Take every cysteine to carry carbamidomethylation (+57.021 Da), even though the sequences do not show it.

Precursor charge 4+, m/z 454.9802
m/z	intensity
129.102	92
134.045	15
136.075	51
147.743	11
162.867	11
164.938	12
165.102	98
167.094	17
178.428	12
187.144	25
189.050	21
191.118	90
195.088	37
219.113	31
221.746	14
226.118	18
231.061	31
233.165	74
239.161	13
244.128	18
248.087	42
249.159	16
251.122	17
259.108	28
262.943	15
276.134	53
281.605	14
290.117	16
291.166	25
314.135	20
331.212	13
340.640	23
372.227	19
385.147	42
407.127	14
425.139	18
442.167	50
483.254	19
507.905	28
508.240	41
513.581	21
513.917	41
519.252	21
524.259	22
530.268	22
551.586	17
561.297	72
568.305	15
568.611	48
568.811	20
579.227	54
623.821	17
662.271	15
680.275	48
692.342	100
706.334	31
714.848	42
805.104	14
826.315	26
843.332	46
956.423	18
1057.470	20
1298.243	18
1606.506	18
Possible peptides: {"IFQKDKTLYTHGHND": 0.99}
Calculated mass: 1815.8904 Da; Precursor error: +0.7 ppm; Intensity explained: 38%; Cleavages seen: 11 of 14; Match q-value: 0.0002; Residues the ladder does not order: F2-Q3, K4-K6
Peak labels:
134.05: y1
136.08: immonium Y
231.06: y2-NH3
233.17: a2
248.09: y2
281.61: y5-NH3^2+
290.12: y5^2+
340.64: y6^2+
372.23: int. KDK
385.15: y3
425.14: y4-NH3
442.17: y4
568.61: y14^3+
579.23: y5
662.27: y6-H2O
680.28: y6
706.33: y12-NH3^2+
714.85: y12^2+
826.32: y7-NH3
843.33: y7
956.42: y8
1057.47: y9

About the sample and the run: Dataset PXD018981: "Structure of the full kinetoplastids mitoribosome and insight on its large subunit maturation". Species in the dataset: Leishmania tarentolae and Trypanosoma cruzi cruzi. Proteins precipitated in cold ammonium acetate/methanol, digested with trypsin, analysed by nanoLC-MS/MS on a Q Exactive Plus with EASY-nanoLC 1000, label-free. The protein sample was treated with trypsin for digestion.